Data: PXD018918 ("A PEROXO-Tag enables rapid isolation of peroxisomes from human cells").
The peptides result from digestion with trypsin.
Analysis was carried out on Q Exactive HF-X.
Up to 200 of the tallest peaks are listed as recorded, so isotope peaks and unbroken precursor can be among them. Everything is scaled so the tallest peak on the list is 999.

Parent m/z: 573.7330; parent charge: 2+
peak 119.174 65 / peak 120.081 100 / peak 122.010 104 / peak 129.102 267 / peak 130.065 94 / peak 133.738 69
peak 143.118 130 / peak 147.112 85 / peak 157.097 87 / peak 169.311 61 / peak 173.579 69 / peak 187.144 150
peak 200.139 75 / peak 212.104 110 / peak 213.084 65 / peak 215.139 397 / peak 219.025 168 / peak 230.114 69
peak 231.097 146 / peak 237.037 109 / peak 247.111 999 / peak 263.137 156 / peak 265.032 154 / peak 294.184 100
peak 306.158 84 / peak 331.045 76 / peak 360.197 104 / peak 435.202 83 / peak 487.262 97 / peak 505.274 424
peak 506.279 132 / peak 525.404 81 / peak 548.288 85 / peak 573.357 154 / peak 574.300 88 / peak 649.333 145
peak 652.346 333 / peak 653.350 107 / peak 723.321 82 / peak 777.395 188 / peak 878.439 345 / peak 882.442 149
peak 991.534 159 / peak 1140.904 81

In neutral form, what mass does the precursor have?
Result 1145.451 Da; calc: (m/z − 1.00728) × 2.

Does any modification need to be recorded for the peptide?
Yes, modified as follows: methylthio (MMTS) blocking on C1.

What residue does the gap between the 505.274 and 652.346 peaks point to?
The residue matching the gap of 147.072 is phenylalanine (F), residue mass 147.068.

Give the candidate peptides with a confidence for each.
C(+45.99)DTEFPNFK [0.99]

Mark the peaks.
147.11  y1 +K
294.18  y2 +F
505.27  y4 +PN
652.35  y5 +F
882.44  y7 +TE
265.03  b2 +C(+45.99)D
129.10  y1-H2O
122.01  a1
237.04  a2
120.08  imm F
506.28  y4 isotope
653.35  y5 isotope

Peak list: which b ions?
b2.

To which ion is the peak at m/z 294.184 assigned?
You are looking at y2 at m/z 294.184, which corresponds to the last 2 residues (FK), charge 1+.